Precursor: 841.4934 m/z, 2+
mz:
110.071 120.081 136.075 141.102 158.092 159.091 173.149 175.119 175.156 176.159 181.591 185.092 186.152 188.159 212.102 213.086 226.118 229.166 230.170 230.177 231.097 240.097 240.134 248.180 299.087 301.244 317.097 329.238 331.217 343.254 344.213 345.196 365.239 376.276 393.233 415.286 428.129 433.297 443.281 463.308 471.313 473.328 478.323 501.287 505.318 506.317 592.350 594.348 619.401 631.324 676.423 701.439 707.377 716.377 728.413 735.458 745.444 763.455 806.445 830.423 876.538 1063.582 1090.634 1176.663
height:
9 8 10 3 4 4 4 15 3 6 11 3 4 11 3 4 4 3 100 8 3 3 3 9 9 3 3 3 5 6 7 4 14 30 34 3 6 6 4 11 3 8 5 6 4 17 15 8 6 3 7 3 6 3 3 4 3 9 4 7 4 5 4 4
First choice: [+229.1629]-YILGSIVDSEK[+229.1629]
Chance of being right: 99%
Monoisotopic mass: 1680.9704 Da
Precursor mass error: +1.1 ppm
Intensity explained: 54%
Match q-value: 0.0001
Measured neutral mass: 1680.972 Da
Residues the ladder does not order: none
Ions assigned: 376.28 is y1; 505.32 is y2; 592.35 is y3; 707.38 is y4; 806.45 is y5; 1063.58 is y8; 1176.66 is y9; 393.23 is b1; 506.32 is b2; 619.40 is b3; 676.42 is b4; 763.46 is b5; 876.54 is b6; 1090.63 is b8; 745.44 is b5-H2O; 365.24 is a1; 478.32 is a2; 735.46 is a5; 136.08 is Imm-Y; 230.17 is whole tag

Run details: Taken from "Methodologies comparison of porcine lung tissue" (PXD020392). Source species: Sus scrofa domesticus. Peptides were produced with trypsin as the protease. MS/MS on Orbitrap Fusion Lumos, fragmentation by HCD.